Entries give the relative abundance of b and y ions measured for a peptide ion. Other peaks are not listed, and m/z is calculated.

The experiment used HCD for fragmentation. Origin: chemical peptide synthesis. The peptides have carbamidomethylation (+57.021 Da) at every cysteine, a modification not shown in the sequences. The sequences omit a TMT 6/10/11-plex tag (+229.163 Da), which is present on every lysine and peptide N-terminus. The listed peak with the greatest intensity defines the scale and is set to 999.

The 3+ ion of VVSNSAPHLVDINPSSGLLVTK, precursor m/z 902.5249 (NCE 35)
329.24 170 = b1; 376.28 699 = y1; 428.31 110 = b2
477.32 350 = y2; 511.29 889 = b8^2+; 567.83 430 = b9^2+
576.39 310 = y3; 617.36 180 = b10^2+; 629.38 120 = b4
674.87 719 = b11^2+; 689.48 240 = y4; 716.41 340 = b5
731.42 140 = b12^2+; 786.46 150 = y13^2+; 787.45 999 = b6
788.44 539 = b13^2+; 859.58 130 = y6; 884.50 160 = b7
946.61 90 = y7; 1021.56 130 = b8; 1033.65 110 = y8
1130.70 500 = y9; 1244.74 140 = y10; 1348.74 70 = b11
1461.83 70 = b12; 1472.85 70 = y12

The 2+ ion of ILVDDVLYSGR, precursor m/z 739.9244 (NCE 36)
175.12 240 = y1; 232.14 60 = y2; 319.17 110 = y3
343.25 999 = b1; 456.34 500 = b2; 482.24 170 = y4
555.41 190 = b3; 595.32 70 = y5; 670.43 430 = b4
694.39 999 = y6; 785.46 999 = b5; 809.42 639 = y7
884.53 549 = b6; 924.44 280 = y8; 997.61 400 = b7
1023.51 320 = y9; 1136.59 759 = y10; 1160.68 70 = b8

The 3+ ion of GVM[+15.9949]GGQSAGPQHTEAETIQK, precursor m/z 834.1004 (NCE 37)
287.19 123 = b1; 376.28 999 = y1; 386.26 197 = b2
504.33 851 = y2; 533.30 62 = b3; 617.42 481 = y3
643.35 296 = y9^2+; 647.34 74 = b5; 676.83 222 = b12^2+
707.38 62 = y10^2+; 718.47 641 = y4; 727.36 123 = b13^2+
755.91 99 = y11^2+; 775.40 210 = b6; 784.42 74 = y12^2+
791.88 185 = b14^2+; 819.94 111 = y13^2+; 827.40 160 = b15^2+
847.51 481 = y5; 862.43 197 = b7; 891.92 210 = b16^2+
918.55 679 = y6; 927.48 148 = y15^2+; 933.47 444 = b8
990.49 555 = b9; 1047.59 703 = y7; 1148.64 876 = y8
1215.60 247 = b11; 1285.69 271 = y9

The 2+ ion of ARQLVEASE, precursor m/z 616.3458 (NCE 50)
148.06 999 = y1; 235.09 595 = y2; 301.21 381 = b1
349.73 404 = b4^2+; 399.26 262 = b5^2+; 457.31 976 = b2
463.78 357 = b6^2+; 585.37 238 = b3; 698.45 190 = b4
797.52 95 = b5; 926.56 190 = b6

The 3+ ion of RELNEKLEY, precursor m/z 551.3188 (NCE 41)
182.08 656 = y1; 193.64 312 = b1^2+; 258.16 297 = b2^2+
314.70 62 = b3^2+; 371.72 297 = b4^2+; 386.27 343 = b1
436.25 937 = b5^2+; 515.31 219 = b2; 614.87 609 = b6^2+
628.40 234 = b3; 671.42 94 = b7^2+; 742.44 281 = b4
781.47 297 = y4; 871.48 999 = b5; 910.51 109 = y5
1024.55 125 = y6; 1266.68 94 = y8

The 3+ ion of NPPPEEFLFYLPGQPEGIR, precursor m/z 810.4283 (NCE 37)
175.12 100 = y1; 288.20 10 = y2; 344.21 210 = b1
345.22 110 = y3; 427.23 90 = y8^2+; 441.27 50 = b2
483.77 20 = y9^2+; 538.32 30 = b3; 571.32 180 = y5
699.38 20 = y6; 756.40 60 = y7; 764.41 110 = b5
853.45 999 = y8; 893.46 559 = b6; 966.54 110 = y9
1040.53 310 = b7; 1129.60 110 = y10; 1153.61 90 = b8
1276.67 40 = y11; 1300.68 20 = b9

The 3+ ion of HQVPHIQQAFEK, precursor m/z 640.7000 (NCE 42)
248.15 210 = b2^2+; 297.68 260 = b3^2+; 346.21 80 = b4^2+
367.23 310 = b1; 376.28 360 = y1; 414.74 440 = b5^2+
471.28 40 = b6^2+; 495.29 779 = b2; 505.32 210 = y2
535.31 50 = b7^2+; 594.36 999 = b3; 599.34 30 = b8^2+
615.35 10 = y8^2+; 652.39 210 = y3; 691.41 30 = b4
723.42 180 = y4; 828.47 90 = b5; 851.48 60 = y5
941.55 10 = b6; 979.54 50 = y6; 1092.63 20 = y7

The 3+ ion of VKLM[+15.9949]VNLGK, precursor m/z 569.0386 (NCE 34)
329.24 254 = b1; 343.75 400 = b2^2+; 376.28 218 = y1
400.29 636 = b3^2+; 433.30 999 = y2; 473.81 309 = b4^2+
523.35 54 = b5^2+; 546.38 472 = y3; 580.37 254 = b6^2+
636.91 73 = b7^2+; 660.42 672 = y4; 665.42 36 = b8^2+
686.50 91 = b2; 688.94 54 = y8^2+; 759.49 327 = y5
799.58 109 = b3; 906.53 54 = y6; 1159.73 36 = b6

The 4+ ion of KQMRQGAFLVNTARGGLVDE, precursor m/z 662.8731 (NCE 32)
148.06 696 = y1; 263.09 999 = y2; 294.22 45 = b1^2+
420.25 61 = b7^3+; 469.28 318 = b8^3+; 501.82 45 = b4^2+
506.97 620 = b9^3+; 539.99 303 = b10^3+; 565.85 136 = b5^2+
578.01 212 = b11^3+; 594.36 30 = b6^2+; 611.69 45 = b12^3+
629.88 166 = b7^2+; 687.40 182 = b14^3+; 703.41 726 = b8^2+
725.42 288 = b16^3+; 759.95 666 = b9^2+; 763.11 984 = b17^3+
796.14 651 = b18^3+; 809.49 166 = b10^2+; 816.42 91 = y8
834.48 515 = b19^3+; 866.51 61 = b11^2+; 917.47 121 = y9
1031.51 288 = y10; 1130.58 61 = y11